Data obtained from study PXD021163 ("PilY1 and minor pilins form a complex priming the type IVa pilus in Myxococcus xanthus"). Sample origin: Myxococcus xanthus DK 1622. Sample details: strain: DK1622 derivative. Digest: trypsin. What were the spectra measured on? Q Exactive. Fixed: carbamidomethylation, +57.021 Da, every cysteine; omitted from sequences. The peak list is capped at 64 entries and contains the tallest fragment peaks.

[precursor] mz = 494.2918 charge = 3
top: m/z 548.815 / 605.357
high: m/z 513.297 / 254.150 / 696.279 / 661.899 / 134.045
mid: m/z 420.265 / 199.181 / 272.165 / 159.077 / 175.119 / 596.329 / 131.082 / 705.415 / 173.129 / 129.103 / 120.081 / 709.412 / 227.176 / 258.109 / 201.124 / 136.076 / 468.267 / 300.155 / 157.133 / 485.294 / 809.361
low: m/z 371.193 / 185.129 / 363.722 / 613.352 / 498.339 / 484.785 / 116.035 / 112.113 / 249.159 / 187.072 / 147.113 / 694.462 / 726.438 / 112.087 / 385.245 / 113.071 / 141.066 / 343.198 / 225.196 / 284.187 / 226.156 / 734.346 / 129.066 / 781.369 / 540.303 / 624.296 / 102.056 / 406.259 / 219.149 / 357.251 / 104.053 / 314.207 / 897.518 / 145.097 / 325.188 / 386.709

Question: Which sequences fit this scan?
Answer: ASLLAGELLQGRPR (confident, 99%)

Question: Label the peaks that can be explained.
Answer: 548.815: y(10) 2+ | 605.357: b(12) 2+ | 254.150: b(3)-H2O | 661.899: y(12) 2+ | 420.265: y(7) 2+ | 199.181: internal-LL-CO | 159.077: b(2) | 175.119: y(1) | 596.329: y(5)-NH3 | 131.082: a(2) | 705.415: y(13) 2+ | 173.129: internal-SL-CO | 709.412: y(6)-NH3 | 227.176: internal-LL | 258.109: internal-AGE | 201.124: internal-SL | 468.267: y(4)-NH3 | 300.155: internal-GEL | 157.133: internal-LA-CO | 485.294: y(4) | 371.193: internal-LAGE | 185.129: internal-LA | 363.722: y(6) 2+ | 613.352: y(5) | 484.785: y(8) 2+ | 187.072: internal-GE | 726.438: y(6) | 112.087: imm(R-NH3) | 385.245: b(4) | 141.066: b(2)-H2O | 129.066: internal-AG | 540.303: y(10)-NH3 2+ | 102.056: imm(E) | 357.251: a(4) | 314.207: internal-SLL